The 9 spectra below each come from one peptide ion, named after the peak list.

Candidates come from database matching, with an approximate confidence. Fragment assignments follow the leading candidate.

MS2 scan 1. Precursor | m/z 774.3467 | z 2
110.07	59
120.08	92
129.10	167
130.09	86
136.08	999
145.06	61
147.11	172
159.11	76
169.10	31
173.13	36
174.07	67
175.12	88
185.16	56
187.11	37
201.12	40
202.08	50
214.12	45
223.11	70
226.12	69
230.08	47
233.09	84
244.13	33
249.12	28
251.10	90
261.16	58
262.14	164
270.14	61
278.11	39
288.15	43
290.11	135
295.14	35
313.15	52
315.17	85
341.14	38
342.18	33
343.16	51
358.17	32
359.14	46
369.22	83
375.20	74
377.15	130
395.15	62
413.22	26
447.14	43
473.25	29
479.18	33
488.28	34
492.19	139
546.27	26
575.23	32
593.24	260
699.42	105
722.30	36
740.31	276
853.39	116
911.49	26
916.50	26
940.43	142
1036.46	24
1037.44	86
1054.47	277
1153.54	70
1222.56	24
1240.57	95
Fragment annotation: 120.08 [immonium F] | 129.10 [y1-18] | 130.09 [y1-17] | 136.08 [immonium Y] | 145.06 [b2] | 147.11 [y1] | 159.11 [SV-28 internal] | 169.10 [SV-18 internal] | 173.13 [SL-28 internal] | 187.11 [SV internal] | 201.12 [SL internal] | 202.08 [NS internal] | 214.12 [VN internal] | 223.11 [SY-28 internal] | 233.09 [SY-18 internal] | 244.13 [y2-18] | 249.12 [FT internal] | 251.10 [SY internal] | 262.14 [y2] | 290.11 [b3-18] | 315.17 [NSL internal] | 395.15 [b4] | 447.14 [TDDD internal] | 479.18 [FTDD internal] | 492.19 [y4] | 575.23 [y5-18] | 593.24 [y5] | 722.30 [y6-18] | 740.31 [y6] | 853.39 [y7] | 940.43 [y8] | 1036.46 [y9-18] | 1037.44 [y9-17] | 1054.47 [y9] | 1153.54 [y10] | 1222.56 [y11-18] | 1240.57 [y11]
Sequences that fit: {"GSYSVNSLFTDDDK": "99%"}
Molecular formula: C66H98N16O27
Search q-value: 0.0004
Observed mass: 1546.679 Da
Residues the ladder does not order: G1-S2

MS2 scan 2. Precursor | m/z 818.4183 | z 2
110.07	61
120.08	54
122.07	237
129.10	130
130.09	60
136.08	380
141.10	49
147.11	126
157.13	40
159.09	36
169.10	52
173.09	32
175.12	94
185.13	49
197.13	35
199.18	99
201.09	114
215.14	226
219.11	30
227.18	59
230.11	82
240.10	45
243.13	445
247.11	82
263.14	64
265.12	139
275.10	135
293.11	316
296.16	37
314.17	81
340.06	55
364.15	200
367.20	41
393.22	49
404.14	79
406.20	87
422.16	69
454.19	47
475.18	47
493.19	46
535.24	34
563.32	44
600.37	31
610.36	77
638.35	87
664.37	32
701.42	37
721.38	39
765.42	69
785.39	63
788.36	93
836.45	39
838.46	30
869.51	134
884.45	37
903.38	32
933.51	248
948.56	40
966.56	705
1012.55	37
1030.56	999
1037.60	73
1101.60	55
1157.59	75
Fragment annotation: 129.10 [y1-18] | 130.09 [y1-17] | 136.08 [immonium Y] | 141.10 [AP-28 internal] | 147.11 [y1] | 169.10 [AP internal] | 173.09 [AT internal] | 201.09 [EA internal] | 215.14 [a2] | 243.13 [b2] | 265.12 [EY-28 internal] | 275.10 [EY-18 internal] | 293.11 [EY internal] | 364.15 [YEA internal] | 367.20 [PPAT internal] | 393.22 [y3] | 404.14 [EYE-18 internal] | 406.20 [b3] | 422.16 [EYE internal] | 493.19 [EYEA internal] | 535.24 [b4] | 563.32 [y5] | 600.37 [y6-64] | 664.37 [y6] | 701.42 [y7-64] | 765.42 [y7] | 836.45 [y8] | 869.51 [y9-64] | 933.51 [y9] | 966.56 [y10-64] | 1012.55 [y10-18] | 1030.56 [y10] | 1037.60 [y11-64] | 1101.60 [y11]
Sequences that fit: {"IEYEAPPATTGIM[+15.9949]VK": "99%"}
Molecular formula: C73H118N16O24S
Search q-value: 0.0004
Observed mass: 1634.822 Da
Residues the ladder does not order: I1-E2, G11-I12, M13-V14

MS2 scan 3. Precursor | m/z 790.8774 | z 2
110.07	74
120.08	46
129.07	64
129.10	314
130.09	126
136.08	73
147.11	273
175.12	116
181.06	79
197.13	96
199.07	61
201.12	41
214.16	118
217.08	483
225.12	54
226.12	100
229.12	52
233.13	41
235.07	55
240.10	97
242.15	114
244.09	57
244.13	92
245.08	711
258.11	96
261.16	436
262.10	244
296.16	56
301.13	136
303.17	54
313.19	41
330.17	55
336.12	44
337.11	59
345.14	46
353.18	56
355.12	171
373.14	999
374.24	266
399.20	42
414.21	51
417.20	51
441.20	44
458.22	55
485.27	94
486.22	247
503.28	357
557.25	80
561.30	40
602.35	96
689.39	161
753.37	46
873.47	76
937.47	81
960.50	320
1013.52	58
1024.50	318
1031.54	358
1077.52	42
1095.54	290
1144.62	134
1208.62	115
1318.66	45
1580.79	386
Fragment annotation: 129.10 [y1-18] | 130.09 [y1-17] | 147.11 [y1] | 201.12 [VE-28 internal] | 214.16 [QL-28 internal] | 217.08 [a2] | 229.12 [VE internal] | 235.07 [SM[+15.9949] internal] | 240.10 [EQ-18 internal] | 242.15 [QL internal] | 244.13 [y2-17] | 245.08 [b2] | 258.11 [EQ internal] | 261.16 [y2] | 313.19 [QLA internal] | 336.12 [SM[+15.9949]T internal] | 345.14 [a3] | 355.12 [b3-18] | 373.14 [b3] | 374.24 [y3] | 417.20 [TSVE internal] | 458.22 [a4] | 485.27 [y4-18] | 486.22 [b4] | 503.28 [y4] | 557.25 [b5] | 602.35 [y5] | 689.39 [y6] | 873.47 [y8-64] | 937.47 [y8] | 960.50 [y9-64] | 1024.50 [y9] | 1031.54 [y10-64] | 1077.52 [y10-18] | 1095.54 [y10] | 1144.62 [y11-64] | 1208.62 [y11] | 1318.66 [y12-18]
Sequences that fit: {"DEQLASM[+15.9949]TSVELNK": "99%"}
Molecular formula: C64H109N17O27S
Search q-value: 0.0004
Observed mass: 1579.740 Da
Residues the ladder does not order: D1-E2, M7-T8

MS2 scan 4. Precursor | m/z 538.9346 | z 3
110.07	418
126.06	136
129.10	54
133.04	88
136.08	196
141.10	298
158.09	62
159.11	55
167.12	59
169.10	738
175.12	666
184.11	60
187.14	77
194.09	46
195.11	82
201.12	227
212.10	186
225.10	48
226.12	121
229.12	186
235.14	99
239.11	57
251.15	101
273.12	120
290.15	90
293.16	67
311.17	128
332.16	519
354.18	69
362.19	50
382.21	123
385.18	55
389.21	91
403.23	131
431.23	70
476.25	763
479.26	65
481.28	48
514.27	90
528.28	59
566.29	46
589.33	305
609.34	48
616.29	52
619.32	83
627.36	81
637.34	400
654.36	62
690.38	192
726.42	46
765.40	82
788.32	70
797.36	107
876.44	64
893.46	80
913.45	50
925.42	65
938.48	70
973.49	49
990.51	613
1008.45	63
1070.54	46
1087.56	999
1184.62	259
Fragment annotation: 110.07 [immonium H] | 133.04 [immonium C(cam)] | 158.09 [y1-17] | 175.12 [y1] | 195.11 [y3^2] | 201.12 [a2] | 229.12 [b2] | 273.12 [y2-17] | 290.15 [y2] | 389.21 [y3] | 476.25 [y4] | 479.26 [b4] | 566.29 [b5] | 589.33 [y5] | 619.32 [b6-18] | 690.38 [y6] | 797.36 [b7] | 925.42 [b8] | 1008.45 [b9-18]
Sequences that fit: {"VELHSAC[+57.0215]QTISVDR": "99%"}
Molecular formula: C66H111N21O24S
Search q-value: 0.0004
Observed mass: 1613.782 Da
Residues the ladder does not order: V1-E2, L3-H4, A6-C7

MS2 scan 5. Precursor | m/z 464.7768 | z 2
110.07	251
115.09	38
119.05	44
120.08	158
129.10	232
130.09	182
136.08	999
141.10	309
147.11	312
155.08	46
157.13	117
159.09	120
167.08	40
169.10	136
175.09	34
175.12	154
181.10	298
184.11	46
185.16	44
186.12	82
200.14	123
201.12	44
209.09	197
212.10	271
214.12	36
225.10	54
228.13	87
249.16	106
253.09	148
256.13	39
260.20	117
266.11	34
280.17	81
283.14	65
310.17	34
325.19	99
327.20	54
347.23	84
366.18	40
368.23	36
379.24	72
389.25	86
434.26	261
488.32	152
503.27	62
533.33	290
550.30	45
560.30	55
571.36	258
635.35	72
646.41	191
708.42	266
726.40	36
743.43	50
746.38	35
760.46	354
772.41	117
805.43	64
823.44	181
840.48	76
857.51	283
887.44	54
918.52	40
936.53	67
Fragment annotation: 129.10 [y1-18] | 130.09 [y1-17] | 141.10 [a2] | 147.11 [y1] | 169.10 [b2] | 260.20 [y2] | 266.11 [b3-17] | 283.14 [b3] | 325.19 [PNI internal] | 327.20 [NIV internal] | 347.23 [y3] | 434.26 [y4] | 533.33 [y5] | 646.41 [y6] | 743.43 [y7-17] | 760.46 [y7] | 840.48 [y8-17] | 857.51 [y8]
Sequences that fit: {"APNIVSSLK": "99%"}
Molecular formula: C41H73N11O13
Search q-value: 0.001
Observed mass: 927.539 Da
Residues the ladder does not order: none

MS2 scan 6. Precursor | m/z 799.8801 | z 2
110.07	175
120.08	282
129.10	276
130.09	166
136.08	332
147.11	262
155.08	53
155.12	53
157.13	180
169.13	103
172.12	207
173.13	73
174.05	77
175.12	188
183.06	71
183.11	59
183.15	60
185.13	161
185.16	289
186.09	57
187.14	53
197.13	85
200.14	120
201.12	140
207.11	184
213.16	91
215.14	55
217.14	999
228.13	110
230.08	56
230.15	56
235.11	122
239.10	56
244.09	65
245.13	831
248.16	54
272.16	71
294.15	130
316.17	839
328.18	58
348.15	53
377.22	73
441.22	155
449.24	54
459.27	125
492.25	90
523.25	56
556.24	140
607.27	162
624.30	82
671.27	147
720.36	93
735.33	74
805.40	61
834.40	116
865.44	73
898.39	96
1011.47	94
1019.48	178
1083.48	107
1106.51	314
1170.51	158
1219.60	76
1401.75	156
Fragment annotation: 120.08 [immonium F] | 129.10 [y1-18] | 130.09 [y1-17] | 147.11 [y1] | 157.13 [LA-28 internal] | 173.13 [LS-28 internal] | 183.11 [LS-18 internal] | 185.13 [LA internal] | 186.09 [GQ internal] | 200.14 [NI-28 internal] | 201.12 [LS internal] | 217.14 [a2] | 228.13 [NI internal] | 230.15 [y2-64] | 245.13 [b2] | 272.16 [ALS internal] | 294.15 [y2] | 316.17 [b3] | 377.22 [y3-64] | 441.22 [y3] | 492.25 [y4-64] | 556.24 [y4] | 607.27 [y5-64] | 671.27 [y5] | 720.36 [y6-64] | 834.40 [y7-64] | 898.39 [y7] | 1019.48 [y9-64] | 1083.48 [y9] | 1106.51 [y10-64] | 1170.51 [y10] | 1219.60 [y11-64]
Sequences that fit: {"MLALSGQNIDDFM[+15.9949]K": "99%"}
Molecular formula: C68H111N17O23S2
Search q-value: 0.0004
Observed mass: 1597.746 Da
Residues the ladder does not order: M1-L2, G6-Q7, N8-I9

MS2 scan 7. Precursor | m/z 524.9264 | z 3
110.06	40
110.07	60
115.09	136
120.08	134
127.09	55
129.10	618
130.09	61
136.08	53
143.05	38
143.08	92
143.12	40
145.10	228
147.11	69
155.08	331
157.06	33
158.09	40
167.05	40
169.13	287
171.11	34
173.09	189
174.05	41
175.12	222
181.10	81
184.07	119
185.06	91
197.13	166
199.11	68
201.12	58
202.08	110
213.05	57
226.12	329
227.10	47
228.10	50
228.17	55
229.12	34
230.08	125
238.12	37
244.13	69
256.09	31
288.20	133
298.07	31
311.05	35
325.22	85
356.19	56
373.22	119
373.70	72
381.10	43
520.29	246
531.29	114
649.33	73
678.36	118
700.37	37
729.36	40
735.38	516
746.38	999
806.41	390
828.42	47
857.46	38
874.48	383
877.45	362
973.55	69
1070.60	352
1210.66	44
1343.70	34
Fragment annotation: 120.08 [immonium F] | 158.09 [y1-17] | 175.12 [y1] | 202.08 [a2] | 213.05 [b2-17] | 230.08 [b2] | 325.22 [PVK internal] | 356.19 [y3-17] | 373.22 [y3] | 373.70 [y6^2] | 520.29 [y4] | 649.33 [y5] | 729.36 [y6-17] | 746.38 [y6] | 857.46 [y7-17] | 874.48 [y7] | 973.55 [y8] | 1070.60 [y9] | 1210.66 [y11-18] | 1343.70 [y12]
Sequences that fit: {"NDDGTPVKPEFPTR": "99%"}
Molecular formula: C68H105N19O24
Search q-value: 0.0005
Observed mass: 1571.757 Da
Residues the ladder does not order: N1-D2, D3-T5, P12-T13

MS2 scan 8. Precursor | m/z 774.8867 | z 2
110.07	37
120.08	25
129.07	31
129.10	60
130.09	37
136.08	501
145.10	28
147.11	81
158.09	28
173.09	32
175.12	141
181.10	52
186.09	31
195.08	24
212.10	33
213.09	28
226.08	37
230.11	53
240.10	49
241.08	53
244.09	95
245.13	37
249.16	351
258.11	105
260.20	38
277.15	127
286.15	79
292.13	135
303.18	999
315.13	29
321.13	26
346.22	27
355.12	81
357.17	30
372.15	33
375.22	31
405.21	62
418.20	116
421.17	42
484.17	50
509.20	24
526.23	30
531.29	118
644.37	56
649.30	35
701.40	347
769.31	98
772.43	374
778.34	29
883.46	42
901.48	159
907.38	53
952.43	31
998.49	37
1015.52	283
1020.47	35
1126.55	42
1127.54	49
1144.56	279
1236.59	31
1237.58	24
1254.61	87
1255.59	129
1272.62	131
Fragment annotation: 129.07 [AG internal] | 136.08 [immonium Y] | 158.09 [y1-17] | 175.12 [y1] | 226.08 [EN-18 internal] | 230.11 [QE-28 internal] | 240.10 [QE-18 internal] | 244.09 [EN internal] | 249.16 [a2] | 258.11 [QE internal] | 277.15 [b2] | 286.15 [y2-17] | 292.13 [YQ internal] | 303.18 [y2] | 315.13 [NEA internal] | 372.15 [QEN internal] | 405.21 [b3] | 418.20 [y3] | 421.17 [YQE internal] | 531.29 [y4] | 644.37 [y5] | 701.40 [y6] | 772.43 [y7] | 883.46 [y8-18] | 901.48 [y8] | 998.49 [y9-17] | 1015.52 [y9] | 1126.55 [y10-18] | 1127.54 [y10-17] | 1144.56 [y10] | 1254.61 [y11-18] | 1255.59 [y11-17] | 1272.62 [y11]
Sequences that fit: {"LYQENEAGLLDQR": "99%"}
Molecular formula: C66H105N19O24
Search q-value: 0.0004
Observed mass: 1547.759 Da
Residues the ladder does not order: L1-Y2

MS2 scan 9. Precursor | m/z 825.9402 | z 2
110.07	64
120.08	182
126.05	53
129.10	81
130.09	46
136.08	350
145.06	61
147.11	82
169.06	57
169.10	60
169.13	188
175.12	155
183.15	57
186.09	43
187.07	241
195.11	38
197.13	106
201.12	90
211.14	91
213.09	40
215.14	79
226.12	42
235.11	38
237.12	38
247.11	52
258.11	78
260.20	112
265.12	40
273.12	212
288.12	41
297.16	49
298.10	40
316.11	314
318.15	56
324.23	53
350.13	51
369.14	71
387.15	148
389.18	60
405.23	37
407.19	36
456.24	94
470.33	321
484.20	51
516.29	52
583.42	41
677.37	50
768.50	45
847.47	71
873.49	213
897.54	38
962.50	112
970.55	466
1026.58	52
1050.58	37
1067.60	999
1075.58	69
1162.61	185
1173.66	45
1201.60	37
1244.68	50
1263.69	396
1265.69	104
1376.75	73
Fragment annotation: 120.08 [immonium F] | 129.10 [y1-18] | 130.09 [y1-17] | 136.08 [immonium Y] | 147.11 [y1] | 260.20 [y2] | 389.18 [b4-18] | 407.19 [b4] | 470.33 [y4] | 583.42 [y5] | 768.50 [y7] | 897.54 [y8] | 1026.58 [y9] | 1173.66 [y10] | 1244.68 [y11]
Sequences that fit: {"AAYTAFEEANLPILK": "99%"}
Molecular formula: C77H119N17O23
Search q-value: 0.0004
Observed mass: 1649.866 Da
Residues the ladder does not order: A1-T4, A9-N10, P12-I13

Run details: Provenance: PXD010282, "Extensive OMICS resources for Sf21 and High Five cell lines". The study covers Spodoptera frugiperda and Trichoplusia ni. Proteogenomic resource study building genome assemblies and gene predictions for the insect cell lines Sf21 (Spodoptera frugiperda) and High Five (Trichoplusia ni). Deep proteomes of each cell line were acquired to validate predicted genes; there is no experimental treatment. Cleaved with trypsin. The software merged each recognised isotope cluster into one peak at charge 1.